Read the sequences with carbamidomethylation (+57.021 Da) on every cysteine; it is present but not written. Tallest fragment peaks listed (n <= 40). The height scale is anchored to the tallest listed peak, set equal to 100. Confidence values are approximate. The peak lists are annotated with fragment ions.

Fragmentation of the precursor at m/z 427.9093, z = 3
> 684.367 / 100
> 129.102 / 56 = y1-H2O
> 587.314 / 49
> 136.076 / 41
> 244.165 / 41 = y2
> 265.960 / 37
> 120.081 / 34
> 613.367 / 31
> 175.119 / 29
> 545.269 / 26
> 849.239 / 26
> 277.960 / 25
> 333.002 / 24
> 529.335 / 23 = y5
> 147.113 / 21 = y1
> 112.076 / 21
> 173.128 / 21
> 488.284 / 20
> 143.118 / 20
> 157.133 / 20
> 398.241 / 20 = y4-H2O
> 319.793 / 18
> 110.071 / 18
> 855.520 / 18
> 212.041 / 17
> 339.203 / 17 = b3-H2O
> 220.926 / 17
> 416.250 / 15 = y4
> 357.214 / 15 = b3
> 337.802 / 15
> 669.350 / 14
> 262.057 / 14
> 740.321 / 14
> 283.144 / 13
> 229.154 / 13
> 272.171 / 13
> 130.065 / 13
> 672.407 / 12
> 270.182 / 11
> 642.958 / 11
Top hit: LKDPNNALATPK
Confidence in the match: 90%
PTMs: none
Precursor mass error: -2.2 ppm
Matched intensity: 22%
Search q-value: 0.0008

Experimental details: Protease: trypsin. Charge deconvolution was applied to those fragments whose charge was readable.